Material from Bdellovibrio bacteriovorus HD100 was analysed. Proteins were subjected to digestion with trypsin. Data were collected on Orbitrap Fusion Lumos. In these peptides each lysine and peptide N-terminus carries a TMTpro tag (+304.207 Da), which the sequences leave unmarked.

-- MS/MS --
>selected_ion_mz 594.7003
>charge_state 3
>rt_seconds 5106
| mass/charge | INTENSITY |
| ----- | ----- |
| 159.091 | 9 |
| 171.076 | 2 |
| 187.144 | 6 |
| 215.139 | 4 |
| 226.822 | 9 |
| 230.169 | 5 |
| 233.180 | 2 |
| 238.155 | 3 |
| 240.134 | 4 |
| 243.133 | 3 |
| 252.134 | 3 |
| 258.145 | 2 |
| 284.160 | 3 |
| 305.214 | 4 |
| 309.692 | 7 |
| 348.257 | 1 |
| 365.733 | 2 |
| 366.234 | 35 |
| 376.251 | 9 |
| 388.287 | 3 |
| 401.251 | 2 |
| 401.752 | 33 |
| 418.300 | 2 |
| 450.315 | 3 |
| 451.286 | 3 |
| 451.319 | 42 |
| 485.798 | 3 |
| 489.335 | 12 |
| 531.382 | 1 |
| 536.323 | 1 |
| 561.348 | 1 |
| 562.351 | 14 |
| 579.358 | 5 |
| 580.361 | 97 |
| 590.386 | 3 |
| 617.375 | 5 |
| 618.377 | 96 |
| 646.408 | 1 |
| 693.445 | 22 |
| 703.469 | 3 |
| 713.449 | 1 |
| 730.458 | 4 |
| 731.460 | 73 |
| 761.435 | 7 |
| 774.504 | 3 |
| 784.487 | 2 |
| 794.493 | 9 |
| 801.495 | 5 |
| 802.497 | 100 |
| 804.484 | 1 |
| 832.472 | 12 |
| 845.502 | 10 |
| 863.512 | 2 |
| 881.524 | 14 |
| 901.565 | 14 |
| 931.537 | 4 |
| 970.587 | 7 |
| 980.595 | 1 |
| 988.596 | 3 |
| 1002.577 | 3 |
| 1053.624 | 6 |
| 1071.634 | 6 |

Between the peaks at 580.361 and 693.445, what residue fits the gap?
The interval measures 113.084 and matches leucine or isoleucine (L/I), residue mass 113.084.

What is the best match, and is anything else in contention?
  ALELAVSTIEK (confidence 0.99)

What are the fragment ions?
187.144: internal-TI-CO; 215.139: internal-TI; 240.134: internal-AVS-H2O; 243.133: internal-LE; 258.145: internal-AVS; 305.214: intact tag; 348.257: a1; 376.251: b1; 451.319: y1; 489.335: b2; 562.351: y2-H2O; 580.361: y2; 590.386: a3; 618.377: b3; 693.445: y3; 703.469: a4; 713.449: b4-H2O; 731.460: b4; 774.504: a5; 784.487: b5-H2O; 794.493: y4; 802.497: b5; 863.512: y5-H2O; 881.524: y5; 901.565: b6; 970.587: b7-H2O; 980.595: y6; 988.596: b7; 1071.634: b8-H2O